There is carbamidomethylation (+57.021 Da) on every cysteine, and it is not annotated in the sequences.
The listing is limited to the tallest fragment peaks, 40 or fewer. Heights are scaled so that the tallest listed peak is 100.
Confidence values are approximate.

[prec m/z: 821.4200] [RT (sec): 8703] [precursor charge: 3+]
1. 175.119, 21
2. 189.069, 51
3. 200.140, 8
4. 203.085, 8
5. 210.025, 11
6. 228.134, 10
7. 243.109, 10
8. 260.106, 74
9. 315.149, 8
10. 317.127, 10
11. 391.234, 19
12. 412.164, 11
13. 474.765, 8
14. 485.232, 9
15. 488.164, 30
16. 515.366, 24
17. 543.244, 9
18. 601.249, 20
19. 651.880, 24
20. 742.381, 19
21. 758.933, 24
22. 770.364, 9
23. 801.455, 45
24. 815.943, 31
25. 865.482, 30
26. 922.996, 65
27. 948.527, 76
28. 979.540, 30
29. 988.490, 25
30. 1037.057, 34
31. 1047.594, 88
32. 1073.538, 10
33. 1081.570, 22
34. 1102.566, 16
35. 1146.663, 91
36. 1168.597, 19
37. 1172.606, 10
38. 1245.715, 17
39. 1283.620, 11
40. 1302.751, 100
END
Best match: GMAMNLDVDNVGVVVFGNDKVIR
ID confidence: 0.99
PTMs: none | Calculated mass: 2461.2458 Da | Mass error: -3.1 ppm | Explained intensity: 74% | Backbone bonds with an ion: 13 of 22 | Protein match: ATP synthase subunit alpha, mitochondrial (atp-1, Q9XXK1) | Protein positions: 89-111 | Residues whose order the peaks leave open: G1-M2, M4-N5, D9-V11, G12-V13, G17-D19, K20-I22
Annotated peaks:
175.119: y1+
515.366: y4+
801.455: y7+
948.527: y8+
474.765: y8++
1047.594: y9+
1146.663: y10+
1302.751: y12+
651.880: y12++
815.943: y15++
865.482: y16++
922.996: y17++
979.540: y18++
189.069: b2+
260.106: b3+
488.164: b5-NH3+
601.249: b6-NH3+
200.140: int. NL-CO
203.085: int. MA
228.134: int. NL
317.127: int. AMN

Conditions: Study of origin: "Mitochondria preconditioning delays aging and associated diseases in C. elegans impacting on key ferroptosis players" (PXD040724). Species of origin: Caenorhabditis elegans. Recorded for this sample: material: whole worms; extract: tryptic digest of worm lysate. The proteins were cleaved with trypsin. MS/MS acquired on Q Exactive.